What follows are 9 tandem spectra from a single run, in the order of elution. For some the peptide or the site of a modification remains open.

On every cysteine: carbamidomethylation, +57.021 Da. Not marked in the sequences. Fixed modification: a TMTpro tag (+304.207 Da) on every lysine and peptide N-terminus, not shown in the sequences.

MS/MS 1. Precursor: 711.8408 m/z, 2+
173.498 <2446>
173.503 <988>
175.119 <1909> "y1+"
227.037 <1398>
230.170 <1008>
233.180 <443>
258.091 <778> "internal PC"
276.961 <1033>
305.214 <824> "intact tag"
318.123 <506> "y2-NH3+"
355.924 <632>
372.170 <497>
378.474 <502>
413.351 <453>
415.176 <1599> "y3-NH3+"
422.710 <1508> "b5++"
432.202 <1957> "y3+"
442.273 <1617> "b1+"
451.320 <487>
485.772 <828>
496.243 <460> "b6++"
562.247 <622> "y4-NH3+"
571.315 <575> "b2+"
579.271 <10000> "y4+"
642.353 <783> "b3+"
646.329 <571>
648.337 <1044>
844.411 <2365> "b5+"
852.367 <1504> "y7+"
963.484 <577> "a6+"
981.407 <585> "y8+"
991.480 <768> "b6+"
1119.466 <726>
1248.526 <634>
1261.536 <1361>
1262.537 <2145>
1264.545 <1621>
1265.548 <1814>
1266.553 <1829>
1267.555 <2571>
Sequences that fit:
#1 HEASDFPCR: very strong, 99%
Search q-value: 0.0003
Protein match: Tyrosine-protein phosphatase non-receptor type 1 (Ptpn1, P20417)
Order not shown by the fragments: S4-D5, P7-C8

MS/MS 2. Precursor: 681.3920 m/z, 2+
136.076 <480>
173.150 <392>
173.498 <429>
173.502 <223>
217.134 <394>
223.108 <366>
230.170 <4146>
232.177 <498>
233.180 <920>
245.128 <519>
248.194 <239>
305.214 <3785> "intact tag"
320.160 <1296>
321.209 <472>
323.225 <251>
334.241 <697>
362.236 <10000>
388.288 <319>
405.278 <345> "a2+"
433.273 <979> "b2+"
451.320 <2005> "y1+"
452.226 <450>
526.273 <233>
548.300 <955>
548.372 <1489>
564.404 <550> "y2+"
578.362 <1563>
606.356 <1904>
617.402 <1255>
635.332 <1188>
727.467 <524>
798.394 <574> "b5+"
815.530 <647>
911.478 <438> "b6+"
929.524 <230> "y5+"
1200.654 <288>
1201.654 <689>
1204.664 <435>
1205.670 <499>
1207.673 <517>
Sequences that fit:
#1 AGSM[Oxidation]MLK: very weak, 15%
#2 AGSMM[Oxidation]LK: very weak, 15%
The doubt is over which residue is modified.

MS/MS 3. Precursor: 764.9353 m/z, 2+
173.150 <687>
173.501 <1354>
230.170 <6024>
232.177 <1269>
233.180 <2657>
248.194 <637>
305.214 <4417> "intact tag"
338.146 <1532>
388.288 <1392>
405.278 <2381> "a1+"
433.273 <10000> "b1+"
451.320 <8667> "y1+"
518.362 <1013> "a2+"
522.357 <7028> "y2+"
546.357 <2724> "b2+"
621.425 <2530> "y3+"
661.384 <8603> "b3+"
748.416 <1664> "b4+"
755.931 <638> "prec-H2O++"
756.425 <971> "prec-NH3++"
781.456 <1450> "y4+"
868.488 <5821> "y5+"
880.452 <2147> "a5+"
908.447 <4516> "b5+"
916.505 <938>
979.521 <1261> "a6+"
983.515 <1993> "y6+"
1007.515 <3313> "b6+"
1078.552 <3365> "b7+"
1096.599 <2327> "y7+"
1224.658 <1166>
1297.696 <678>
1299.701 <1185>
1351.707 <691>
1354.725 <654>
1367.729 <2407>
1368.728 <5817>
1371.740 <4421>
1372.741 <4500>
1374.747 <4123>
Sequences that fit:
#1 QLDSCVAK: very strong, 99%
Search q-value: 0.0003
Protein match: Protein FAM136A (Fam136a, B0BN94)
Order not shown by the fragments: none

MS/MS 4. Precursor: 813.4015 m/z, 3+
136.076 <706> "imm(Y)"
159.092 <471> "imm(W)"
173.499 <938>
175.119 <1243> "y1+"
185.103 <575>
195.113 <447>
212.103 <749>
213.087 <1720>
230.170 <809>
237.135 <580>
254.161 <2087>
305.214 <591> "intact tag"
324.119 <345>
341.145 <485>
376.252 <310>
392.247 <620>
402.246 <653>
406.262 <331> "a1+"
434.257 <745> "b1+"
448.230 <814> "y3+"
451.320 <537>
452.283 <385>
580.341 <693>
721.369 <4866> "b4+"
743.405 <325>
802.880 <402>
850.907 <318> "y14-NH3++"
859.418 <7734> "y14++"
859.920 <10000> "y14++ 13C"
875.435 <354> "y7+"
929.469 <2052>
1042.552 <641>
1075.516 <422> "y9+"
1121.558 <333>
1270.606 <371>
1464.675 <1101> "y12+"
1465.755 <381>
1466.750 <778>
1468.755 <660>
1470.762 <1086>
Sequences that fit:
#1 EATDPRPYEAENAIESWR: strong, 90%
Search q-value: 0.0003
Protein match: F-actin-capping protein subunit alpha-2 (Capza2, Q3T1K5)
Order not shown by the fragments: A2-D4, P5-R6, P7-E9, A10-E11, N12-E15, S16-W17

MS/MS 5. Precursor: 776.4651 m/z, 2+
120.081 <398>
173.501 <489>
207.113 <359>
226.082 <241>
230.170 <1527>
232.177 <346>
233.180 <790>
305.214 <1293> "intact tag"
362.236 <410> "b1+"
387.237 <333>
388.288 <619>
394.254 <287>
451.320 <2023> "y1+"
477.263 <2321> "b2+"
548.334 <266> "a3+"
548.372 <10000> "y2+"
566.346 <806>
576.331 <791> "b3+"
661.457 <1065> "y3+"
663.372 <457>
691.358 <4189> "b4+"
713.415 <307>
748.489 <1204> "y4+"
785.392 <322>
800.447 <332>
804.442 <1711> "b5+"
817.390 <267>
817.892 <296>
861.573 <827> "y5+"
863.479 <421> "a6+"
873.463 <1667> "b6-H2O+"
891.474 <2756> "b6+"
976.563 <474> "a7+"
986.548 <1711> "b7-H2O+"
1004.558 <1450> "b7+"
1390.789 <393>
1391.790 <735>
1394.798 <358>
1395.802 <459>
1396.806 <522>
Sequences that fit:
#1 GDVDLSLPK: weak, 50%
#2 GDVDISLPK: weak, 50%
Leucine and isoleucine cannot be told apart here.

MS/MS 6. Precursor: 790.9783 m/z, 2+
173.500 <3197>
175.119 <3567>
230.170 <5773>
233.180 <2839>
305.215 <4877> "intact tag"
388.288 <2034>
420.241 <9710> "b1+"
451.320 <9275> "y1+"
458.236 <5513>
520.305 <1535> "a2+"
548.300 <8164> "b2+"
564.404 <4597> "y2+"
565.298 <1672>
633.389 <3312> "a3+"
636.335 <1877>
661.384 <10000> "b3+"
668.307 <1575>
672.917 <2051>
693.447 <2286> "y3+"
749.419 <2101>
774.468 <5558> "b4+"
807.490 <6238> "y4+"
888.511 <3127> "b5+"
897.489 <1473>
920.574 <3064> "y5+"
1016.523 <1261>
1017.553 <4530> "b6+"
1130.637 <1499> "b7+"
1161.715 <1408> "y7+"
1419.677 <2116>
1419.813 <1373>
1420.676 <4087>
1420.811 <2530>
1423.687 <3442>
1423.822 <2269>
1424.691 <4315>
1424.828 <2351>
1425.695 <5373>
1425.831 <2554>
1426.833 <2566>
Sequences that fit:
#1 DQLINELK: very strong, 99%
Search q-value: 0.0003
Protein match: Golgin A3 (Golga3, D3ZLD5)
Order not shown by the fragments: none

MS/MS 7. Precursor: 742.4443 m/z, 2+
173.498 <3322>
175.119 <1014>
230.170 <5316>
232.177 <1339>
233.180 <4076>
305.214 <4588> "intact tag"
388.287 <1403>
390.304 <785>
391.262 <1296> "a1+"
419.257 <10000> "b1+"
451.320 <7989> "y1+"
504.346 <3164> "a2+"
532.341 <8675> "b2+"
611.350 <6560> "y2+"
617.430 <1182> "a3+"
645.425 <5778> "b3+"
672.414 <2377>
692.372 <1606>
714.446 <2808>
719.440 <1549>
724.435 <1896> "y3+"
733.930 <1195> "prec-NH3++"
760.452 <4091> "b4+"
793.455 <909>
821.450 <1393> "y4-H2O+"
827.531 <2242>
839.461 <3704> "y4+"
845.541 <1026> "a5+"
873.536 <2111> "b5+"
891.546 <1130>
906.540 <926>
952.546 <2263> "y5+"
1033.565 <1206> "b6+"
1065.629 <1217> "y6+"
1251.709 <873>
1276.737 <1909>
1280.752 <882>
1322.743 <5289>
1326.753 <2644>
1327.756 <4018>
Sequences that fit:
#1 NLLDLCK: weak, 55%
#2 LNLDLCK: very weak, 20%
Two adjacent residues could be the other way round.

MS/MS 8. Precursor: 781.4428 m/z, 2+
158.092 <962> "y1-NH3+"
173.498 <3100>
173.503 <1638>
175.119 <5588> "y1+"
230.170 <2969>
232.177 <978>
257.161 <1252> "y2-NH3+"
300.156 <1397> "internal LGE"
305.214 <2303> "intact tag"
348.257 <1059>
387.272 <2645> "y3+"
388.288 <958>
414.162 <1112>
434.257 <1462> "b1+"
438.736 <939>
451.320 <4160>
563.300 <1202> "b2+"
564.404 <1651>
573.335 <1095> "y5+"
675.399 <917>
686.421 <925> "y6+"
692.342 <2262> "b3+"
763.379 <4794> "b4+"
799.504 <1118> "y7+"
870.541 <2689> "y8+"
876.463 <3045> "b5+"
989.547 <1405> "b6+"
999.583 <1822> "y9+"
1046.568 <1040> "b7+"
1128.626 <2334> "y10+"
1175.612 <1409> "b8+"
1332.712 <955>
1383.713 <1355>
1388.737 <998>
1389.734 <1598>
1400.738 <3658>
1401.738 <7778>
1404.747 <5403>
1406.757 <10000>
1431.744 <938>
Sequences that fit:
#1 EEEALLGEIVR: very strong, 99%
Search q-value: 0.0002
Protein match: Ras-interacting protein 1 (Rasip1, A0A8L2QHS0)
Order not shown by the fragments: I9-V10

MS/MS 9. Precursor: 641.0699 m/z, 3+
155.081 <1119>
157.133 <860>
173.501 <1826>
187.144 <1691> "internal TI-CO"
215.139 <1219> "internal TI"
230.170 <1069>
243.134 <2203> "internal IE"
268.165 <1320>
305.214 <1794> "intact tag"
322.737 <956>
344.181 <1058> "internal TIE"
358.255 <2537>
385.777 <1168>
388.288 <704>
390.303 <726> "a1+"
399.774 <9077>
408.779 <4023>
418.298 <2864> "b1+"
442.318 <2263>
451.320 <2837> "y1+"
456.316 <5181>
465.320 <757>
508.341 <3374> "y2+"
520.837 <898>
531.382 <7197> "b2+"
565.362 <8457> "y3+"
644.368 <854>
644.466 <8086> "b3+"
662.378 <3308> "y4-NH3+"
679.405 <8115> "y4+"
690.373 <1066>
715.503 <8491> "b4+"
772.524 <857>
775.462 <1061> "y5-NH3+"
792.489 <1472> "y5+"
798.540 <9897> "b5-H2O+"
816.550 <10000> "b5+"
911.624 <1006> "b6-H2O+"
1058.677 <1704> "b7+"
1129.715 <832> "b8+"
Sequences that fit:
#1 LLLATIEAINGGK: very strong, 99%
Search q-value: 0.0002
Protein match: Aldehyde dehydrogenase 1A1 (Aldh1a1, P51647)
Order not shown by the fragments: I6-E7

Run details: The biological material was derived from Rattus norvegicus. Sample conditions: material: whole brain. Enzyme: trypsin. Fragment spectra were generated by HCD and measured on Orbitrap Fusion.